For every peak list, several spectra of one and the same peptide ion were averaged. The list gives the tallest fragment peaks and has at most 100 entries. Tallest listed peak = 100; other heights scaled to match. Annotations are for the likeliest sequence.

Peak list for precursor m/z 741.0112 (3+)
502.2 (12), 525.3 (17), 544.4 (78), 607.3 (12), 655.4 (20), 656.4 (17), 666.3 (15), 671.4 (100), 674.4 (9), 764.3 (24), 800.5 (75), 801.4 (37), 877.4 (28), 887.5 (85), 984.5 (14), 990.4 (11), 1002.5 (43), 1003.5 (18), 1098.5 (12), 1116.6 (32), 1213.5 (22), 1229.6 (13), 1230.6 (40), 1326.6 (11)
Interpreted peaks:
* 671.4 = y6
* 800.5 = y7
* 887.5 = y8
* 1002.5 = y9
* 502.2 = y9^2+
* 1116.6 = y10
* 764.3 = b7
* 877.4 = b8
* 990.4 = b9
* 525.3 = y5-18
* 984.5 = y9-18
* 1098.5 = y10-18
* 1213.5 = y11-18
* 607.3 = y11-18^2+
* 544.4 = b10-18^2+
* 801.4 = y7 13C
* 1003.5 = y9 13C
Plausible peptides: {"FDGNAC(+57.02)VLLN(+0.98)NN(+0.98)SEQPIGTR": 0.50, "FDGNAC(+57.02)VLLN(+0.98)N(+0.98)NSEQPIGTR": 0.20, "FDGNAC(+57.02)VLLNN(+0.98)N(+0.98)SEQPIGTR": 0.10, "FDGN(+0.98)AC(+57.02)VLLNNN(+0.98)SEQPIGTR": 0.05}
Protein: Large ribosomal subunit protein uL14 (rplN, P0ADY3); Species: Escherichia coli

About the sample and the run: The analysed material came from Escherichia coli. Fragmented using HCD. MS2 resolution: low (0.5 m/z tolerance).